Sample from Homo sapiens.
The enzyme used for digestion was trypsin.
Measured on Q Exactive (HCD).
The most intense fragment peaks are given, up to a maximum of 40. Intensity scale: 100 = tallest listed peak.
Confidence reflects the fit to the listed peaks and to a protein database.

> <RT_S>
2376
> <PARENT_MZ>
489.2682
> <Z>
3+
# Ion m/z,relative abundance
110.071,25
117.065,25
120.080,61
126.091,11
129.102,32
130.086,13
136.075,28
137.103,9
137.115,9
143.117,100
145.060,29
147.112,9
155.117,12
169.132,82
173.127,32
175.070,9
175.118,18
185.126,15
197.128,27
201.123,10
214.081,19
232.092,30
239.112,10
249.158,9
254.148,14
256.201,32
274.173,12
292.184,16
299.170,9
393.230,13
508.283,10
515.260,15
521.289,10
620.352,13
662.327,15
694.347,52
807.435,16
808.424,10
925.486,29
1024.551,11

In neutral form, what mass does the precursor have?
Take the m/z, subtract 1.00728, multiply what remains by 3, and you get 1464.783 Da.

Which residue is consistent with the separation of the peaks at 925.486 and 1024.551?
Observed difference: 99.065. Matching residue: valine (V). Residue mass: 99.068.

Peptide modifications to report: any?
Yes (a heavy SILAC label on K14).

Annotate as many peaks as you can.
y(2) +HK(+8): 292.184
y(3) +T: 393.230
y(4) +Q: 521.289
y(5) +V: 620.352
y(8) +GTF: 925.486
y(9) +V: 1024.551
b(2) +SG: 145.060
b(3) +S: 232.092
y(1)-H2O: 137.115
y(2)-H2O: 274.173
b(3)-H2O: 214.081
a(2): 117.065
internal PVG: 254.148
immonium H: 110.071
immonium F: 120.080

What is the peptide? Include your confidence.
SGSLPVGTFVQTHK(+8), 99%